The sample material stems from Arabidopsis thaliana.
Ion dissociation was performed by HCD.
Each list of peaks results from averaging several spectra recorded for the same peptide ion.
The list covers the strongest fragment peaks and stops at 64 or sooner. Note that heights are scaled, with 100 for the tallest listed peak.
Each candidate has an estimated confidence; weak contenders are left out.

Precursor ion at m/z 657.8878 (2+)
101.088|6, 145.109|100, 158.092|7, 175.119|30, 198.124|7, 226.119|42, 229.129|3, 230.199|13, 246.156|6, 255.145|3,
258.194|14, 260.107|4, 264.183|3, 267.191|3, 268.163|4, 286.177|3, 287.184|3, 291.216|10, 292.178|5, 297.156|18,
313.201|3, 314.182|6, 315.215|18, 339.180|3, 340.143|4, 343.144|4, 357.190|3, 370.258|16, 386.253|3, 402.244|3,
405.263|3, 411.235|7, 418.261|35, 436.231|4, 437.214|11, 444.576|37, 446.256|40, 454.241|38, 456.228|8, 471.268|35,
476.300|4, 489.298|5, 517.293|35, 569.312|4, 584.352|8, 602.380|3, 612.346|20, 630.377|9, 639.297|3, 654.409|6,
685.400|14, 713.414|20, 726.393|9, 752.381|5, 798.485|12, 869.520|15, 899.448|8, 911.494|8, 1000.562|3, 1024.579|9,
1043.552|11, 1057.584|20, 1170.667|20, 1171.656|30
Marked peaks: 175.119 y1, 246.156 y2, 471.268 y4, 584.352 y5, 685.400 y6, 798.485 y7, 869.520 y8, 1000.562 y9, 1057.584 y10, 258.194 b1, 315.215 b2, 446.256 b3, 517.293 b4, 630.377 b5, 158.092 y1-NH3, 229.129 y2-NH3, 357.190 y3-NH3, 454.241 y4-NH3, 713.414 b6-H2O, 230.199 a1, 418.261 a3, 489.298 a4, 602.380 a5, 198.124 internal-PQ-CO, 226.119 internal-PQ, 260.107 internal-GMA, 268.163 internal-ALT-H2O, 286.177 internal-ALT, 297.156 internal-PQA, 145.109 tag ion
Candidates, best first:
#1 (itraq4)-LGMALTIPQAR (99%)
Mods: an iTRAQ 4-plex tag on the N-terminus; Elemental formula: C55[13C]3H103N16[15N]O15S; Monoisotopic mass: 1313.7611 Da; Share of listed intensity explained: 67%; Bonds covered: 9 of 10; From protein: Small ribosomal subunit protein uS4c (rps4, P56799); Location: 98-108; Taxon: Arabidopsis thaliana; Order not fixed by the main ion series: P8-Q9